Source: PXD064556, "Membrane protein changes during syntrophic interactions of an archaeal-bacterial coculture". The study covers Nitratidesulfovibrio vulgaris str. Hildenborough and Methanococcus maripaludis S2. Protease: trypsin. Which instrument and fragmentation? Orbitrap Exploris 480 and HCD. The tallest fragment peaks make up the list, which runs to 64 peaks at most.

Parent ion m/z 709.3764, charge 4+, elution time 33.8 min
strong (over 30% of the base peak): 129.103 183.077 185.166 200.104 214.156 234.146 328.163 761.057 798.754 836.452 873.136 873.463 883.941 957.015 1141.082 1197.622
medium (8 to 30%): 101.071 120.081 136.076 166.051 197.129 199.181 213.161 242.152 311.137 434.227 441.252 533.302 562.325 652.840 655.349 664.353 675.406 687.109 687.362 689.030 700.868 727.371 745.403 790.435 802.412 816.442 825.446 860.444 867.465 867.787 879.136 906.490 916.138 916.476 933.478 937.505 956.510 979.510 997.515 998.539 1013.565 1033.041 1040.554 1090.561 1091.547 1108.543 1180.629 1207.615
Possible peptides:
- AQQIITDAKVYFEFDKFDLKAESK (99%)
Formula: C131H200N30O40; Calculated mass: 2833.4538 Da; Precursor error: +8.0 ppm; Backbone bonds with an ion: 19 of 23; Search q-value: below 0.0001; Source protein: Peptidoglycan-associated lipoprotein (pal, Q726K3); Position in protein: 54-77; Organism: Nitratidesulfovibrio vulgaris; Order not shown by the fragments: A1-Q2, F12-E13, A21-E22, S23-K24
Interpreted peaks: y2 = 234.146; y4 = 434.227; y5 = 562.325; y6 = 675.406; y7 = 790.435; y8 = 937.505; y9^2+ = 533.302; y10 = 1180.629; y11^2+ = 664.353; y13^2+ = 802.412; y14^2+ = 883.941; y15^2+ = 933.478; y16^2+ = 997.515; y17^2+ = 1033.041; y17^3+ = 689.030; y18^2+ = 1090.561; y18^3+ = 727.371; y19^2+ = 1141.082; y19^3+ = 761.057; y20^2+ = 1197.622; y20^3+ = 798.754; y21^3+ = 836.452; y22^3+ = 879.136; b2 = 200.104; b3 = 328.163; b4 = 441.252; b22^3+ = 867.787; y1-H2O = 129.103; y11-H2O^2+ = 655.349; b2-NH3 = 183.077; b3-NH3 = 311.137; b13-H2O^2+ = 745.403; int(QI-CO) = 214.156; int(QI) = 242.152; Q immonium = 101.071; F immonium = 120.081; Y immonium = 136.076